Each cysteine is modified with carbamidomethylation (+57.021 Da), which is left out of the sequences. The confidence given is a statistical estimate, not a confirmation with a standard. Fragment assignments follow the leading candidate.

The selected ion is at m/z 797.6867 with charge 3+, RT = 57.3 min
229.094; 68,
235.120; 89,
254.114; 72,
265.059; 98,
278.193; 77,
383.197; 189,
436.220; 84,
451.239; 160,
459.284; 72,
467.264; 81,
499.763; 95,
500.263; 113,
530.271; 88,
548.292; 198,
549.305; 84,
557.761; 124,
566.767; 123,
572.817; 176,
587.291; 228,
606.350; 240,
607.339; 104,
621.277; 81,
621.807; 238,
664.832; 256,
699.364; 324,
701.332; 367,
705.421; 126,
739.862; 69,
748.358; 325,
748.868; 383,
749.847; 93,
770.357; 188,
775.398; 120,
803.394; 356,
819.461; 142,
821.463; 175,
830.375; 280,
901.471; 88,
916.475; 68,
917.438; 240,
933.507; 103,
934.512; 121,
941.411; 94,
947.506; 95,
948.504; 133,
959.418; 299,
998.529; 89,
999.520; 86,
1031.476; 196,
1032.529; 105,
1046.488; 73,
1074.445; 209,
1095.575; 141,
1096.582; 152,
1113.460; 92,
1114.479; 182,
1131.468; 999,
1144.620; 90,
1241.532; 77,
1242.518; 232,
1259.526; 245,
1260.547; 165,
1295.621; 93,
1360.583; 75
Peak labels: {"y3 +SDR[Label:13C(6)]": 383.197, "y4 +F": 530.271, "y5 +G": 587.291, "y6 +N": 701.332, "y7 +E": 830.375, "y8 +E": 959.418, "y9 +D": 1074.445, "y10 +G": 1131.468, "y11 +Q": 1259.526, "y12 +T": 1360.583, "b6": 803.394, "b7 +N": 917.438, "b8 +N": 1031.476, "b9²⁺ +T": 566.767, "y8-H2O": 941.411, "y10-H2O": 1113.460, "b5-H3PO4": 606.350, "b6-H3PO4": 705.421, "b7-H3PO4": 819.461, "b8-H3PO4": 933.507, "b9-H2O²⁺": 557.761, "a6": 775.398, "int. NN": 229.094, "b8-H3PO4 M+1": 934.512}
Best hit: IR[Label:13C(6)]NS[Phospho]FVNNTQGDEENGFSDR[Label:13C(6)]
Assignment confidence: confident, 99%
Alternative assignments: none close
Mods: a heavy SILAC label on R2, phosphorylation on S4 and a heavy SILAC label on R20
Elemental formula: C82[13C]12H144N31O40P
Monoisotopic mass: 2390.0327 Da
Share of listed intensity explained: 48%
Backbone bonds with an ion: 12 of 19
From protein: Rho GTPase-activating protein 5 (ARHGAP5, Q13017)
Protein positions: 1121-1140
Measured neutral mass: 2390.038 Da

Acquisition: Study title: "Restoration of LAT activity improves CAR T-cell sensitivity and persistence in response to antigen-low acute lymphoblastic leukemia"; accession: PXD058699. The analysed material came from Homo sapiens. Conditions of this sample: strain: Jurkat (CD22BBz CAR clone) co-incubated with NALM6; material: cells; time: 15 min co-incubation; extract: phosphopeptides (TiO2 and Fe-NTA enrichment); fraction: high pH fraction 11. The proteins were cleaved with trypsin. Setup: Q Exactive HF-X, HCD.